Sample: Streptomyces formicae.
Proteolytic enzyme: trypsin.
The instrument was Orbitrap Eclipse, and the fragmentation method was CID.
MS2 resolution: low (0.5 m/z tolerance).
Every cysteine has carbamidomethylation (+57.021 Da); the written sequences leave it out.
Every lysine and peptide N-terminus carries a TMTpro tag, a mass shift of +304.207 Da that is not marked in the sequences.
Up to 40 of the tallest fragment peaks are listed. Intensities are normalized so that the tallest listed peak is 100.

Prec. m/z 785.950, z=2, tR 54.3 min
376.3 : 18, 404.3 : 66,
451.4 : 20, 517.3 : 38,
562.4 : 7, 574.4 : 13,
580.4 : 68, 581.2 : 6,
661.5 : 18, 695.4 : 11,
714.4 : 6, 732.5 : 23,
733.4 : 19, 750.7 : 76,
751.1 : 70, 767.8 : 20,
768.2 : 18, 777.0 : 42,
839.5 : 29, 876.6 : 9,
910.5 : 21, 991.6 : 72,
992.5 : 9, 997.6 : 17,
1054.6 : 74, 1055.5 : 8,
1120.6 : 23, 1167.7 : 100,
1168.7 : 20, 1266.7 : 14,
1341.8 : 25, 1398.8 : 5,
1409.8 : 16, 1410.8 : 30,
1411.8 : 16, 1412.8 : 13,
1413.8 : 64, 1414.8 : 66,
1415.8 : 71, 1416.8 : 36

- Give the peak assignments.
  - y1, 451.4
- y2, 580.4
- y3, 695.4
- y5, 839.5
- y6, 910.5
- y7, 997.6
- y8, 1054.6
- y9, 1167.7
- b1, 404.3
- b2, 517.3
- b3, 574.4
- b4, 661.5
- b5, 732.5
- b7, 876.6
- b8, 991.6
- b9, 1120.6
- y2-H2O, 562.4
- b5-H2O, 714.4
- a1, 376.3
- prec-H2O²⁺, 777.0
- y2 isotope, 581.2
- b8 isotope, 992.5
- y8 isotope, 1055.5
- y9 isotope, 1168.7

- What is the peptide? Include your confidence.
  VIGSAGSDEK (0.99)